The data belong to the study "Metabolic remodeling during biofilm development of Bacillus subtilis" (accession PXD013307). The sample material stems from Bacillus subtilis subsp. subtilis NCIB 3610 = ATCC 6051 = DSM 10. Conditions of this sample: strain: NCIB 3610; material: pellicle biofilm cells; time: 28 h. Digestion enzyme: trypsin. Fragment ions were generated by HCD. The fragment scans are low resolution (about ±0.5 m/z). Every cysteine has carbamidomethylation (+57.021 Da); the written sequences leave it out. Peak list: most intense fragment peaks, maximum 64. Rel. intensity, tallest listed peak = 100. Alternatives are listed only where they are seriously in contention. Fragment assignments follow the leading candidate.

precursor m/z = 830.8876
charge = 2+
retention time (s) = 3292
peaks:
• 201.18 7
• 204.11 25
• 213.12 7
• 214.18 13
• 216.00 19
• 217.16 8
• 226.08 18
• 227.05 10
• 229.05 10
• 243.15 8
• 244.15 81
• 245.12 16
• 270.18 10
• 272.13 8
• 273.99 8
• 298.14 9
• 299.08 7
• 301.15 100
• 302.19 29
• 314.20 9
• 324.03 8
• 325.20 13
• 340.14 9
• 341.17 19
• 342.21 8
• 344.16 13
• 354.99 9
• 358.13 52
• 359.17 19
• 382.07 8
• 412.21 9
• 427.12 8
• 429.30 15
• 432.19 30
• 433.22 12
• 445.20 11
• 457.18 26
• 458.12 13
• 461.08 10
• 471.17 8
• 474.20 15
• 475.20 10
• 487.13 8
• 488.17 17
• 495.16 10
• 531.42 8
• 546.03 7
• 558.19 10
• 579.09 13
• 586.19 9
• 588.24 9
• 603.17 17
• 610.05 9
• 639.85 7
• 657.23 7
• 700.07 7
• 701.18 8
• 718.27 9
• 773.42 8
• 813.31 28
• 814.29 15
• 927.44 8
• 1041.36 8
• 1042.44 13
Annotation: 301.15 = y3+, 244.15 = b2+, 358.13 = b3+, 432.19 = y4+, 813.31 = y7+, 457.18 = b4+, 204.11 = y2+, 341.17 = b3-NH3+, 216.00 = a2+, 226.08 = b2-H2O+, 603.17 = b5-NH3+, 814.29 = y7+ iso1, 433.22 = y4+ iso1, 340.14 = b3-H2O+, 718.27 = b6-NH3+, 1041.36 = y9+
Best candidate: NENVYDLSFFMPGK
Assignment confidence: confident, 99%
Mods: none
Mass error: +0.2 ppm
From protein: Phage-like element PBSX protein XkdN (xkdN, P54333)
Species: Bacillus subtilis